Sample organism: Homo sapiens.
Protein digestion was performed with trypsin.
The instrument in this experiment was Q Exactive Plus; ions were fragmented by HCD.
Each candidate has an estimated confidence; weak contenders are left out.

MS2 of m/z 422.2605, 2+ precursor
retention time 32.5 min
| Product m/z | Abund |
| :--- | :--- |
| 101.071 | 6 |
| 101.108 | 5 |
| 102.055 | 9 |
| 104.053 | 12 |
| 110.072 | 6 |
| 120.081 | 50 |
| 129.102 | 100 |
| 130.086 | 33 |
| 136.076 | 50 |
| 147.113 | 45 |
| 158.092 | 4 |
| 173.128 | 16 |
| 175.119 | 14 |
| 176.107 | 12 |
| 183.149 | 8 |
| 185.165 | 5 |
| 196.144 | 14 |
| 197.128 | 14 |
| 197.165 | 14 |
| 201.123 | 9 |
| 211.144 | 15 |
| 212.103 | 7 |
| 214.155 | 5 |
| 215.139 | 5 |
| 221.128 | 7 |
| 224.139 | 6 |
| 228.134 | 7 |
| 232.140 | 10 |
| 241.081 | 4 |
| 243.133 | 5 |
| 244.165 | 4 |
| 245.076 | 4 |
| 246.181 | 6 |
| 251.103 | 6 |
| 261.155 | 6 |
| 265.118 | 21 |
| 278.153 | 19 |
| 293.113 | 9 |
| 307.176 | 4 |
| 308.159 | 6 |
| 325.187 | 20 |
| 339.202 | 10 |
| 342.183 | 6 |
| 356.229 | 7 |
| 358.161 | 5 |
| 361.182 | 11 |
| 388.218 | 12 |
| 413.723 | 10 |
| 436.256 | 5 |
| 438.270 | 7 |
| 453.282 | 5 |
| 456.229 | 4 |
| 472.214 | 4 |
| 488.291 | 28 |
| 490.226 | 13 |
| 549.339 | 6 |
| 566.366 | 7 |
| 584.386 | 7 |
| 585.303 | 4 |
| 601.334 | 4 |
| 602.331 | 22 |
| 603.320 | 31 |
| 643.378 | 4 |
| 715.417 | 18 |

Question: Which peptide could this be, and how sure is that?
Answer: KINNLNK (85%)

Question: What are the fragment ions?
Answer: 147.113 is y1; 261.155 is y2; 488.291 is y4; 602.331 is y5; 715.417 is y6; 356.229 is b3; 129.102 is y1-H2O; 130.086 is y1-NH3; 585.303 is y5-NH3; 339.202 is b3-NH3; 101.108 is a1